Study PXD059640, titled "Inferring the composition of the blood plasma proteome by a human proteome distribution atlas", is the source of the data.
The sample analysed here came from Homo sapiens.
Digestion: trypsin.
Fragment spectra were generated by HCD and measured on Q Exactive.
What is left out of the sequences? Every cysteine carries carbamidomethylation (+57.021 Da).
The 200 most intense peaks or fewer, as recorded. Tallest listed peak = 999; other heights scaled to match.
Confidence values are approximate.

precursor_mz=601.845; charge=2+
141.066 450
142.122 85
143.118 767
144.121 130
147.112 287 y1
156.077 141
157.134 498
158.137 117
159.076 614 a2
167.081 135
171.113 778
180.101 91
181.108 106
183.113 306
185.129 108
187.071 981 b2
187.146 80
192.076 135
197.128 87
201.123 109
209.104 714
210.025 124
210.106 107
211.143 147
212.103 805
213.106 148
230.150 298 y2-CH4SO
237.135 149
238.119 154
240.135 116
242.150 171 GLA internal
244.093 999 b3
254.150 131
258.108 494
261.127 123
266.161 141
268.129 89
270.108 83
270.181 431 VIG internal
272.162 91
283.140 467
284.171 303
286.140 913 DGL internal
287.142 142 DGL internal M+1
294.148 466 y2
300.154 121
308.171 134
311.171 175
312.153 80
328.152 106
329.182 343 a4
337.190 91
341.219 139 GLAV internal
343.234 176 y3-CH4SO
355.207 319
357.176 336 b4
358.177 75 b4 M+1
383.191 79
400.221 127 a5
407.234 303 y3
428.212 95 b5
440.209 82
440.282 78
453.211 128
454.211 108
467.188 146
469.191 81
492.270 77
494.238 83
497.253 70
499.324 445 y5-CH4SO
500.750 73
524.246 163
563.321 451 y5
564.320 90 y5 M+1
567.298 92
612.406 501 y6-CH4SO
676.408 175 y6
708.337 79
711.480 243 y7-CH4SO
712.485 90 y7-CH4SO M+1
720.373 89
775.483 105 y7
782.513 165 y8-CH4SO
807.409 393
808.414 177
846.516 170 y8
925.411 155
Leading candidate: ADGLAVIGVLM(ox)K (99%)
Matched intensity: 44%; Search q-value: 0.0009; Measured neutral mass: 1201.675 Da; Stretches of unproven order: A1-D2, G8-V9